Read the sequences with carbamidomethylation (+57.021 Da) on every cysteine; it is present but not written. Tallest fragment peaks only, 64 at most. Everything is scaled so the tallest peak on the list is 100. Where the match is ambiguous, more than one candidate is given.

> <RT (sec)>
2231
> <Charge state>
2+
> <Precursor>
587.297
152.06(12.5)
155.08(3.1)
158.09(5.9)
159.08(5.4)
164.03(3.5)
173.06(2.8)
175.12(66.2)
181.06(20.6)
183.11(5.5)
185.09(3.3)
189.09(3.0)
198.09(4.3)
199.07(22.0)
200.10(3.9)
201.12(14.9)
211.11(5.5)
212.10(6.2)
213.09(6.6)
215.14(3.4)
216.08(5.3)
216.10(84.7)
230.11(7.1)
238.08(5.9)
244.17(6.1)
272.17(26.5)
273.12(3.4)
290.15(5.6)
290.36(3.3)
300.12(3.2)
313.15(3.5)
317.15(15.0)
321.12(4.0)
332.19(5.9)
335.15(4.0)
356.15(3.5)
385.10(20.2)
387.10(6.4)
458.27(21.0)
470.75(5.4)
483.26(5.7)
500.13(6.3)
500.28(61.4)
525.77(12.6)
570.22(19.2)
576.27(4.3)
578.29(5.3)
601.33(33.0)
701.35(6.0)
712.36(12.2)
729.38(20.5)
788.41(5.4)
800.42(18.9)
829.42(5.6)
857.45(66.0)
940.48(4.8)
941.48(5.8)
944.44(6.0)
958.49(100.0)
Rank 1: SQTGAQTPIDR
Est. probability: 0.70
Close rivals: SQTGAQTPLDR (prob. 0.25)
Precursor neutral mass: 1172.579 Da
Annotation for the first candidate: 158.09: y1-NH3, 159.08: int(TG), 175.12: y1, 198.09: b2-H2O, 199.07: b2-NH3, 200.10: int(AQ), 212.10: int(QT-H2O), 216.10: b2, 230.11: int(QT), 273.12: y2-NH3, 290.15: y2, 300.12: b3-NH3, 317.15: b3, 356.15: b4-H2O, 470.75: y9-H2O(2+), 483.26: y4-NH3, 500.28: y4, 578.29: prec-H2O(2+), 601.33: y5, 712.36: y6-NH3, 800.42: y7, 857.45: y8, 940.48: y9-H2O, 958.49: y9

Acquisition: The study covers Alteromonas macleodii and Ruegeria pomeroyi DSS-3. The sample: strain: DSS-3; material: cells; medium: acetate. The proteins underwent trypsin digestion. Measured on Orbitrap Fusion.